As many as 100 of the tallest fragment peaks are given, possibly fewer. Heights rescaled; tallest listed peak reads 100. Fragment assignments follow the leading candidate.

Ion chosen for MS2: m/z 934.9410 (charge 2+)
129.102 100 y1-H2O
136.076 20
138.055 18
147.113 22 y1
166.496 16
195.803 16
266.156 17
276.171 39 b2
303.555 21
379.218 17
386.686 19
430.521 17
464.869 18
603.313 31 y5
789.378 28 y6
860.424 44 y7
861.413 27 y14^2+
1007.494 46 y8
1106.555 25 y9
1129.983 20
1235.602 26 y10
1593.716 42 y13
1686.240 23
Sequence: FKNEDEVFAWNNEVK
Probability correct: 99%
PTMs: none; Formula: C85H121N21O27; Precursor error: -3.5 ppm; Intensity explained: 66%; Bond coverage: 9 of 14; Source protein: Alpha-aminoadipic semialdehyde dehydrogenase (ALDH7A1, Q2KJC9); Location: 438-452; Protein's organism: Bos taurus; Neutral mass: 1867.867 Da

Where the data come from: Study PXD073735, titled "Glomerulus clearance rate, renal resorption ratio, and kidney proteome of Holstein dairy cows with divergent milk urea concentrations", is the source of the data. The sample is from Bos taurus. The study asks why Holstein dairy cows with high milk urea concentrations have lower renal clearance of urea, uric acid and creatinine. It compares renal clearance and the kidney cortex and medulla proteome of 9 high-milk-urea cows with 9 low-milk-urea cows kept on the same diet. The sample: strain: German Holstein; material: kidney cortex and medulla; medium: total mixed ration, 15% crude protein. The sample was digested using trypsin. Instrument used: Q Exactive HF.